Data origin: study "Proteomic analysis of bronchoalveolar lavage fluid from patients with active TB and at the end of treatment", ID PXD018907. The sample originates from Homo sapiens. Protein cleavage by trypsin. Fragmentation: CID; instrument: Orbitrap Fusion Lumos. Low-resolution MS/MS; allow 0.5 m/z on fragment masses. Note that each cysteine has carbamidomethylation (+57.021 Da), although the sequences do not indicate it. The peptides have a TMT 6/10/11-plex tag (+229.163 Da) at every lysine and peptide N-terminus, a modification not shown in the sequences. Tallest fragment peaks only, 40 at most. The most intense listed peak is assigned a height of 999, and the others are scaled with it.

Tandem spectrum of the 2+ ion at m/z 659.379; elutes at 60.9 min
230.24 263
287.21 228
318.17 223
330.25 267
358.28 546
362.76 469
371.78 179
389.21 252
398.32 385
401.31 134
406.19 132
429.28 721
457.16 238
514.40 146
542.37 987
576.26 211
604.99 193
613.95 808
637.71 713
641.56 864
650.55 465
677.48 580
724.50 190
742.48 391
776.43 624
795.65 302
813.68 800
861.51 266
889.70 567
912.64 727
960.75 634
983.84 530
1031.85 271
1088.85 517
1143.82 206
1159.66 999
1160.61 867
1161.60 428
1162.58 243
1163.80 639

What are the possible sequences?
GAALVTAVACR, 0.99

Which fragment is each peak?
287.21 b(1), 318.17 y(2)-NH3, 330.25 a(2) or y(6)-H2O++, 358.28 b(2), 401.31 a(3), 406.19 y(3), 429.28 b(3), 514.40 a(4), 542.37 b(4), 576.26 y(5), 641.56 b(5), 650.55 p-H2O++, 677.48 y(6), 724.50 b(6)-H2O, 742.48 b(6), 776.43 y(7), 795.65 b(7)-H2O, 813.68 b(7), 889.70 y(8), 912.64 b(8), 960.75 y(9), 983.84 b(9), 1031.85 y(10), 1143.82 b(10)